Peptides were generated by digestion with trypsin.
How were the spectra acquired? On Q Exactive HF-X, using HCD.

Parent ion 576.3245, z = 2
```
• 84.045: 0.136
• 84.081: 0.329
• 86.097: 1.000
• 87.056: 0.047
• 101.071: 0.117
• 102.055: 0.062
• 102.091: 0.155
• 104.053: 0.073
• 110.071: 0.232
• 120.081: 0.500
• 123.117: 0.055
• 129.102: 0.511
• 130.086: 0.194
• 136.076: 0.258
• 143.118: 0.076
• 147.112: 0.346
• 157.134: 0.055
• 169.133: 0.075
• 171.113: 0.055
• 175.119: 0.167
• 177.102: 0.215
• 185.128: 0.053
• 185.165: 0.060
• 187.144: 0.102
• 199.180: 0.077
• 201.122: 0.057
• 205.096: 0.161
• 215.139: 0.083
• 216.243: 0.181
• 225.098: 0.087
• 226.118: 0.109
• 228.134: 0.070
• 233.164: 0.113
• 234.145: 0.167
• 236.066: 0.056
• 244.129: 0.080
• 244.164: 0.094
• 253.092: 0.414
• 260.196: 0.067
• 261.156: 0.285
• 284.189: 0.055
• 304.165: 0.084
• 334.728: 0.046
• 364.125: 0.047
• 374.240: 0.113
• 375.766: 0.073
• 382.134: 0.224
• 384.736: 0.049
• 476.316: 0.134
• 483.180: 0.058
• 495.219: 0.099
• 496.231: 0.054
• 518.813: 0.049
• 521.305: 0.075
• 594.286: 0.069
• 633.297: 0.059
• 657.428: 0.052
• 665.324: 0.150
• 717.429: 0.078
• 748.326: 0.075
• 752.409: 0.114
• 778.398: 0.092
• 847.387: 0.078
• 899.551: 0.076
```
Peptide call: DHELVALINK (high, 99%)
Mods: none; Molecular formula: C51H86N14O16; Monoisotopic mass: 1150.6346 Da; Share of listed intensity explained: 55%; Backbone bonds with an ion: 9 of 9; Neutral mass: 1150.634 Da
Identified fragments:
147.112 y1
261.156 y2
374.240 y3
657.428 y6
899.551 y8
518.813 y9²⁺
253.092 b2
382.134 b3
495.219 b4
594.286 b5
665.324 b6
129.102 y1-H2O
130.086 y1-NH3
244.129 y2-NH3
364.125 b3-H2O
225.098 a2
143.118 internal VA-CO
157.134 internal AL-CO
171.113 internal VA
185.128 internal AL
228.134 internal IN
84.045 imm E-H2O
84.081 imm K-NH3
86.097 imm L/I
87.056 imm N
102.055 imm E
110.071 imm H